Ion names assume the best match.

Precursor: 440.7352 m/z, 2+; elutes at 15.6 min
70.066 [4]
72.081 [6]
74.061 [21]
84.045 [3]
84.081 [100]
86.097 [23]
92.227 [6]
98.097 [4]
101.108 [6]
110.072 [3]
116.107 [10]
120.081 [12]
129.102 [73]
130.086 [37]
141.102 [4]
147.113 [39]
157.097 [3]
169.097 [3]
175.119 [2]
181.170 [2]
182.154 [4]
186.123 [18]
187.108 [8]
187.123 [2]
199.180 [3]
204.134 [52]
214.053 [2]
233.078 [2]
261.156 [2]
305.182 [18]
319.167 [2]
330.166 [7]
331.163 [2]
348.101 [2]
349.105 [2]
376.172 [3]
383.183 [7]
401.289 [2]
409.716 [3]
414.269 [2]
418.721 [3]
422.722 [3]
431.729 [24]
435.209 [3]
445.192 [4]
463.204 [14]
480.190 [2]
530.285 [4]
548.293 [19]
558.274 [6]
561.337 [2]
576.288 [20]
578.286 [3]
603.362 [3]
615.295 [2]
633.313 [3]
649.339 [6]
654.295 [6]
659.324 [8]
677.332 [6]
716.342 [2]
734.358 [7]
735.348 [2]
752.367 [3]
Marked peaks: 84.081 is Imm-K-NH3, 129.102 is y1-H2O, 204.134 is y2, 147.113 is y1, 130.086 is y1-NH3, 431.729 is precursor-H2O²⁺, 86.097 is Imm-L/I, 74.061 is Imm-T, 576.288 is b5, 548.293 is a5, 186.123 is y2-H2O, 305.182 is y3, 120.081 is Imm-F, 187.108 is y2-NH3, 659.324 is b6-H2O, 734.358 is b7, 677.332 is b6, 649.339 is a6, 558.274 is b5-H2O, 101.108 is Imm-K, 70.066 is Imm-P, 716.342 is b7-H2O
Best hit: FLSMPTGK
Certainty: 0.50
Observed mass: 879.456 Da

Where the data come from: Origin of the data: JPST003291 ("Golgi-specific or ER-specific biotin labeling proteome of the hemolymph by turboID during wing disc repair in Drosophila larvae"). The sample was prepared from Drosophila melanogaster. The sample: material: larval hemolymph; genotype: fat body Mgat2-V5-TurboID (Golgi-targeted); treatment: wing disc ablation. The proteins had been digested by trypsin. Instrument: Q Exactive (fragmentation by HCD).